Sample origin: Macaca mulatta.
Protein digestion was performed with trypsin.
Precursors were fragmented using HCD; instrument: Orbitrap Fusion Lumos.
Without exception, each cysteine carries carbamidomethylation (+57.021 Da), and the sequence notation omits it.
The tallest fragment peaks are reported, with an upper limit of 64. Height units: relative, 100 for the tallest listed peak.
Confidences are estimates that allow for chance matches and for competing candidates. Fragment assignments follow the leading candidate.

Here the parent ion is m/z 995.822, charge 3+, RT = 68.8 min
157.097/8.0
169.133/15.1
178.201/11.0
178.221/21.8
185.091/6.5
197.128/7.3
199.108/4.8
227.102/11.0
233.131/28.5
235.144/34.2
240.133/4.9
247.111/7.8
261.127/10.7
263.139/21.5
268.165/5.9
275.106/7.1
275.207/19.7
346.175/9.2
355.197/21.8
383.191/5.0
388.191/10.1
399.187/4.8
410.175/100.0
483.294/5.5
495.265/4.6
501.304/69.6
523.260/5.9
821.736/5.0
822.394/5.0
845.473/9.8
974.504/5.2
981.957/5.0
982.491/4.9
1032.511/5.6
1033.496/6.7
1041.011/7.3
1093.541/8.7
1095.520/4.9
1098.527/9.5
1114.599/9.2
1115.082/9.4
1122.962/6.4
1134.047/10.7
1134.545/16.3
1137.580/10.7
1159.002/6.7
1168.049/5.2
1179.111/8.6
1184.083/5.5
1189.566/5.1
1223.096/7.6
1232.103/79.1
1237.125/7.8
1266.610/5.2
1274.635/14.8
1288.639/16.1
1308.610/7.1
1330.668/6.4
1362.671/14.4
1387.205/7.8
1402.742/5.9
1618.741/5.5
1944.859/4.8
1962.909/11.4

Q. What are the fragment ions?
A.
275.207 → y2 +KK
501.304 → y4 +PE
845.473 → y8
974.504 → y9 +E
1137.580 → y10 +Y
1274.635 → y11 +H
1402.742 → y12 +K
1041.011 → y17^2
1098.527 → y18^2 +D
1134.047 → y19^2 +A
1232.103 → y21^2 +PV
1288.639 → y22^2 +L
263.139 → b2 +YV
410.175 → b3 +M[+15.9949]
523.260 → b4 +L
1033.496 → b9
483.294 → y4-18
1032.511 → y17-17^2
1223.096 → y21-18^2
346.175 → b3-64
235.144 → a2
495.265 → a4
169.133 → internal PV-28
197.128 → internal PV
199.108 → internal PE-28
227.102 → internal PE
233.131 → internal M[+15.9949]L-28
247.111 → internal VM[+15.9949]
261.127 → internal M[+15.9949]L
268.165 → internal PVA
355.197 → internal PEK
383.191 → internal PVAD
1134.545 → y19^2+i

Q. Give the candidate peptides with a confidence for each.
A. YVM[+15.9949]LPVADQYNCIKHYEGSTVPEKK
Confidence: 99%